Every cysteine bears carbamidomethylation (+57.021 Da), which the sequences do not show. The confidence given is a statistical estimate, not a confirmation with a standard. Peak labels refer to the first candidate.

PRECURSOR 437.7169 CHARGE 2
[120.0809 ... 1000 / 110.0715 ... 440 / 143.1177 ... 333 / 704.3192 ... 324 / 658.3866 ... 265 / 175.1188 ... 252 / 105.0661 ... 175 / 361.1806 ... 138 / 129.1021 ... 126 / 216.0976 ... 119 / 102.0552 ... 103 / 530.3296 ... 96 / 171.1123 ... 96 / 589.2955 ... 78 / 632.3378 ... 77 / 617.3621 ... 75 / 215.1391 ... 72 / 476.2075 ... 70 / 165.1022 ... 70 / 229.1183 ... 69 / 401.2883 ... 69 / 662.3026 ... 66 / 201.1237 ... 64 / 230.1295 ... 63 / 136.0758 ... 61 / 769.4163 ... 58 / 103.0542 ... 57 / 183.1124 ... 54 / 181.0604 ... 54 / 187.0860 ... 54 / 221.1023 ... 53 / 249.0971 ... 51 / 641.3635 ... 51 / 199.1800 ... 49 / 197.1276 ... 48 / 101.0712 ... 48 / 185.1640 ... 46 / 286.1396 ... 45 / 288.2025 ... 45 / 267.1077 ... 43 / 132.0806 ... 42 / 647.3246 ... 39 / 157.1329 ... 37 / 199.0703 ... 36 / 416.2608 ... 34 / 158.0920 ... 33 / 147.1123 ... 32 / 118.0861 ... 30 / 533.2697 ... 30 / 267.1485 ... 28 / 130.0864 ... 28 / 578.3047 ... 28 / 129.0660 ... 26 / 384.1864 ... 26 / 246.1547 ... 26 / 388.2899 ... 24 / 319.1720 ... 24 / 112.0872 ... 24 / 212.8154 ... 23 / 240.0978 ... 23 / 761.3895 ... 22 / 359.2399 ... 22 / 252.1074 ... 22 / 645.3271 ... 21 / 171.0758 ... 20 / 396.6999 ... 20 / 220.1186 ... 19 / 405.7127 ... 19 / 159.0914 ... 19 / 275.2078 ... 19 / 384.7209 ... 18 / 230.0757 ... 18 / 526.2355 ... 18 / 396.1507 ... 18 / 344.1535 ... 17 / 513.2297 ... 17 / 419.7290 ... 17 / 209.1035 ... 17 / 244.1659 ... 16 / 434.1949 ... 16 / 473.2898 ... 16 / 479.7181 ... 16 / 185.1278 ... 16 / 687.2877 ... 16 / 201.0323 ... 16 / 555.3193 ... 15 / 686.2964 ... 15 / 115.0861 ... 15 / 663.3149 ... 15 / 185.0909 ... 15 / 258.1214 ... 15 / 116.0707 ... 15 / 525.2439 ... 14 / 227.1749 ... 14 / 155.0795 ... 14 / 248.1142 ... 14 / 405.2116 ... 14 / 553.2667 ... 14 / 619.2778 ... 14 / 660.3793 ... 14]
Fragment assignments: 175.1188 is y_1, 361.1806 is y_3, 476.2075 is y_4, 589.2955 is y_5, 704.3192 is y_6, 171.1123 is b_2, 286.1396 is b_3, 158.0920 is y_1-NH3, 344.1535 is y_3-NH3, 687.2877 is y_6-NH3, 553.2667 is b_6-H2O, 143.1177 is a_2, 102.0552 is immonium E, 112.0872 is immonium R-NH3
Best hit: AVDIDGER
Confidence in the match: confident, 99%
Modifications: none; Formula: C35H59N11O15; Calculated monoisotopic mass: 873.4192 Da; Precursor error: +0.0 ppm; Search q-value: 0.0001; Protein: Ras-related protein Rab-33B (Rab33b, O35963); Observed mass: 873.419 Da

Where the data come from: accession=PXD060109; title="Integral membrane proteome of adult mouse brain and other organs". Sampled organism(s): Mus musculus. Sample conditions: genotype: wild type; material: lung; extract: integral membrane fraction (carbonate-extracted); time: adult. enzyme=trypsin.